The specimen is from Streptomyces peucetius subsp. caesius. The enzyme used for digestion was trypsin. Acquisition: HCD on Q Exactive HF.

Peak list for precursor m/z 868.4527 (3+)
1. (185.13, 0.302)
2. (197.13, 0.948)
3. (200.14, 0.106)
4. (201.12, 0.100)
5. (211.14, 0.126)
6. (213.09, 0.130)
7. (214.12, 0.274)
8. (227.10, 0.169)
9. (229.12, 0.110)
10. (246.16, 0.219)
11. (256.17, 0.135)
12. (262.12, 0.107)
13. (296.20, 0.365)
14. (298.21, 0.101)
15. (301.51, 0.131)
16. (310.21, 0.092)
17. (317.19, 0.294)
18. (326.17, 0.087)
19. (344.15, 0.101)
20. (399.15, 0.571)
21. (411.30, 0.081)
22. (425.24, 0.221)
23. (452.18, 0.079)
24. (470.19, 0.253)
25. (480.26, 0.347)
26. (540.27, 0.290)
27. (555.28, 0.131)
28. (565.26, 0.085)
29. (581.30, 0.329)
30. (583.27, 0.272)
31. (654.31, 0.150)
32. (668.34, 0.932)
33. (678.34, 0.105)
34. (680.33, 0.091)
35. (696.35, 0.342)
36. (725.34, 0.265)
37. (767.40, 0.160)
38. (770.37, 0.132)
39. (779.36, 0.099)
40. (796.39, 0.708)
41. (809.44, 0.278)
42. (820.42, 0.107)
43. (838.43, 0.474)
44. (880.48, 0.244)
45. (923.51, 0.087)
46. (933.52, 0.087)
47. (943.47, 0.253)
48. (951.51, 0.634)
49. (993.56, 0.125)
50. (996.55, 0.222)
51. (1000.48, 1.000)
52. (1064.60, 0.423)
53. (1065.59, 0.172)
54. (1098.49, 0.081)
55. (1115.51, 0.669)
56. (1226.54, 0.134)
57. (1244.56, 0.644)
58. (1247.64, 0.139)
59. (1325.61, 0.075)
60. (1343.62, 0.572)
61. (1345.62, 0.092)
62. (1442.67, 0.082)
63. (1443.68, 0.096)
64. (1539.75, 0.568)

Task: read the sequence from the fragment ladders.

The precursor ion at m/z 868.4527 carries charge 3+, so its neutral mass is 2602.336 Da.

y fragments, read from the C-terminus, starting with one water and one proton (19.018):
y2 246.16: +227.14 = a gap consistent with A + R, or L/I + N, or Q + V
y3 317.19: +71.03 = A
y4 480.26: +163.07 = Y
y5 581.30: +101.04 = T
y6 668.34: +87.04 = S
y7 796.39: +128.05 = Q
y8 943.47: +147.08 = F
y9 1000.48: +57.01 = G
y10 1115.51: +115.03 = D
y11 1244.56: +129.05 = E
y12 1343.62: +99.06 = V
y14 1539.75: +196.13 = a gap consistent with P + V
Taking the last y ion from MH+ leaves 1063.59 = a stretch of undetermined residues

b ladder, read from the N-terminal end, beginning with a proton (1.007):
b2 185.13: +184.12 = a gap consistent with A + L/I
b3 256.17: +71.04 = A
b(n) 654.31: +398.14 = a stretch of undetermined residues
b(n) 725.34: +71.03 = A
b(n) 838.43: +113.09 = L/I
b(n) 951.51: +113.08 = L/I
b(n) 1064.60: +113.09 = L/I

The steps fix [gap 184.12]A[gap 398.14]ALLL[gap 196.13]VEDGFQSTYA[gap 227.14], where a mass stands for residues that they leave open. Leu and Ile weigh the same, so both are written L.

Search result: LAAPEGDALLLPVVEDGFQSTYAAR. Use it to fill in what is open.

LA accounts for the 184.12 gap (calc. 184.121).
PEGD accounts for the 398.14 gap (calc. 398.144).
PV accounts for the 196.13 gap (calc. 196.121).
AR accounts for the 227.14 gap (calc. 227.138).
The peptide's calculated mass is 2602.328 Da.

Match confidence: 0.99
Fragment annotation: 185.13 = b2, 197.13 = int. PV, 201.12 = int. VE-28, 211.14 = int. LP, 227.10 = int. PE, 229.12 = int. VE, 246.16 = y2, 256.17 = b3, 296.20 = int. PVV, 298.21 = int. ALL, 310.21 = int. LPV, 317.19 = y3, 344.15 = int. VED, 399.15 = int. PEGD, 411.30 = int. ALLL, 425.24 = int. PVVE, 470.19 = int. PEGDA, 480.26 = y4, 540.27 = int. PVVED, 581.30 = y5, 654.31 = b7, 668.34 = y6, 725.34 = b8, 770.37 = y14^2, 779.36 = y7-17, 796.39 = y7, 820.42 = b9-18, 838.43 = b9, 943.47 = y8, 951.51 = b10, 1000.48 = y9, 1064.60 = b11, 1098.49 = y10-17, 1115.51 = y10, 1226.54 = y11-18, 1244.56 = y11, 1325.61 = y12-18, 1343.62 = y12, 1539.75 = y14